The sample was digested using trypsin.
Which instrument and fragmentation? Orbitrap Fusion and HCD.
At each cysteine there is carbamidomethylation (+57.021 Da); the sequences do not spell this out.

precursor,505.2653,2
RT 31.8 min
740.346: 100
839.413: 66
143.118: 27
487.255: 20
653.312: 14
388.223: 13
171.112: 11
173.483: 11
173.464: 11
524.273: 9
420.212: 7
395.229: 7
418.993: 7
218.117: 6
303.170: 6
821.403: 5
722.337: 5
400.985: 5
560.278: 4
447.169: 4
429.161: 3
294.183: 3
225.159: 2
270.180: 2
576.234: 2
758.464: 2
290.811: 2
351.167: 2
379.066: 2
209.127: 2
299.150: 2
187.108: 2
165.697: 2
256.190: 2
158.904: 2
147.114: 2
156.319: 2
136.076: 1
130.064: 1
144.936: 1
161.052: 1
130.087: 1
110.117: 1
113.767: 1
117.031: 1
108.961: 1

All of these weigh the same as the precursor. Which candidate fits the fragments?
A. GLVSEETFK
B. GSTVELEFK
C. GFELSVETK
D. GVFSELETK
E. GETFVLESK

Answer: A

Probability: 0.99
Fragment matches: 147.114 [y1 +K], 294.183 [y2 +F], 395.229 [y3 +T], 524.273 [y4 +E], 653.312 [y5 +E], 740.346 [y6 +S], 839.413 [y7 +V], 420.212 [y7++], 171.112 [b2 +GL], 270.180 [b3 +V], 130.087 [y1-NH3], 722.337 [y6-H2O], 821.403 [y7-H2O], 143.118 [a2], 187.108 [int VS], 447.169 [int SEET]